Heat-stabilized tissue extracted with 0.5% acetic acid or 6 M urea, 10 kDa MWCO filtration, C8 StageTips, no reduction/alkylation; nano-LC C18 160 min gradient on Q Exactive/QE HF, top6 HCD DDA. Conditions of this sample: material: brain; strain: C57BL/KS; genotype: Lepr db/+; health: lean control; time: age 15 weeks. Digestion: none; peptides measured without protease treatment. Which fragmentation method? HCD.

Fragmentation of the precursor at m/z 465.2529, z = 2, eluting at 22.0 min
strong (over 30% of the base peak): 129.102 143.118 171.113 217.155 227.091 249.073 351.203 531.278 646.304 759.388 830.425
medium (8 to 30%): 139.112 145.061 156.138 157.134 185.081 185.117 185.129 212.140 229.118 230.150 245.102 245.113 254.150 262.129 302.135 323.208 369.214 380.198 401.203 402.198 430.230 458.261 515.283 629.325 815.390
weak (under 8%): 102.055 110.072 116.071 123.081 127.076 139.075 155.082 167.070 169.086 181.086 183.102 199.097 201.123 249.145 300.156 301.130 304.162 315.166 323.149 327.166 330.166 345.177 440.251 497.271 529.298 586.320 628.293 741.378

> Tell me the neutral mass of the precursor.
Neutral mass = 2 × (m/z − 1.00728) = 928.491 Da.

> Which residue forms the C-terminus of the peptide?
That is glutamate (E).

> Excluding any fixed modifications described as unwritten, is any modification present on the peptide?
No reportable modification.

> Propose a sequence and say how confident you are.
VALDTKGPE, high

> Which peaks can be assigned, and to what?
imm E	102.055
a2+	143.118
b2+	171.113
y2+	245.113
int ALD	300.156
y3+	302.135
int DTK-H2O	327.166
int LDT	330.166
int DTK	345.177
y7++	380.198
int ALDT	401.203
int DTKG	402.198
y4+	430.230
int LDTK	458.261
y5+	531.278
y6-H2O+	628.293
y6+	646.304
y7-H2O+	741.378
y7+	759.388
y8+	830.425

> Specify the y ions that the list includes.
y2, y3, y4, y5, y6, y7 and y8.

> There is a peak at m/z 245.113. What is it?
m/z 245.113 corresponds to y2+, i.e. the last 2 residues (PE), charge 1+.

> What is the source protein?
Pyruvate kinase PKM (Pkm, P52480), residues 110 to 118.

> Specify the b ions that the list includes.
b2.